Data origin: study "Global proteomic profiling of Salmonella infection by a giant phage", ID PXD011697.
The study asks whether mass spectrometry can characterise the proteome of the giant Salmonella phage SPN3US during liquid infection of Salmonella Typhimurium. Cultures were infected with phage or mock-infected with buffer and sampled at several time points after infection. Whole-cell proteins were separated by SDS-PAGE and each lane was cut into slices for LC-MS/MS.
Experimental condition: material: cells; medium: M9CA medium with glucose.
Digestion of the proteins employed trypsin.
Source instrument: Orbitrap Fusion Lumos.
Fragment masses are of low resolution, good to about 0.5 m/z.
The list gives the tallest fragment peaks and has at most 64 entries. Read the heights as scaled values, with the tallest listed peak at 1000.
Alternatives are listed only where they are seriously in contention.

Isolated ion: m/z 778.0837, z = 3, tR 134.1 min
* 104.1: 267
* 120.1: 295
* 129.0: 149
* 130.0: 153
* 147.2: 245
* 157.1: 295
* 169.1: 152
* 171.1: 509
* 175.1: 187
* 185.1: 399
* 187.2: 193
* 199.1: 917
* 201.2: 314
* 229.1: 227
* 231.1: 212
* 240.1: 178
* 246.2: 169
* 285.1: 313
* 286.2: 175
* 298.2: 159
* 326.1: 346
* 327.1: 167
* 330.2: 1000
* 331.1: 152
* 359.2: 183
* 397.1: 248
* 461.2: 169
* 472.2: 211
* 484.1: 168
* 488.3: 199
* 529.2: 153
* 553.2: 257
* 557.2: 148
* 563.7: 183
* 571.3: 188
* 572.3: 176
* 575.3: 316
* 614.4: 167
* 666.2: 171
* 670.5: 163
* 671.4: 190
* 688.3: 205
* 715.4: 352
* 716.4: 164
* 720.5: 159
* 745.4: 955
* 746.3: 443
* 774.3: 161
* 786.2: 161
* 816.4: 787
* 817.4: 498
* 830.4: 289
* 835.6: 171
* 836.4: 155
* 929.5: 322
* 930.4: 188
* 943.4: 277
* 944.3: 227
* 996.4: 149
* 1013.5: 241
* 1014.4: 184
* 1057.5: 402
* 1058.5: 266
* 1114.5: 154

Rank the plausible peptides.
VVMMPLDASSLMGAIAGISELVK [99%]

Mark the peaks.
mz,ion
104.1,immonium M
129.0,y1-18
130.0,y1-17
147.2,y1
171.1,a2
199.1,b2
229.1,y2-17
246.2,y2
330.2,b3
359.2,y3
461.2,b4
488.3,y4
529.2,y11^2
563.7,b11-18^2
575.3,y5
671.4,b6 or y6-17
688.3,y6
745.4,y7
746.3,y7 isotope
816.4,y8
817.4,y8 isotope
929.5,y9
930.4,y9 isotope
1013.5,b10-18
1014.4,b10-18 isotope
1057.5,y11
1058.5,y11 isotope

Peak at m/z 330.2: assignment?
The identity of the m/z 330.2 peak is b3: the first 3 residues (VVM), charge 1+.

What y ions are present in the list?
y1, y2, y3, y4, y5, y6, y7, y8, y9 and y11.

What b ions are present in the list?
b2, b3 and b4.

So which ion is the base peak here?
The ion observed at m/z 330.2 is b3. It represents the first 3 residues (VVM), charge 1+.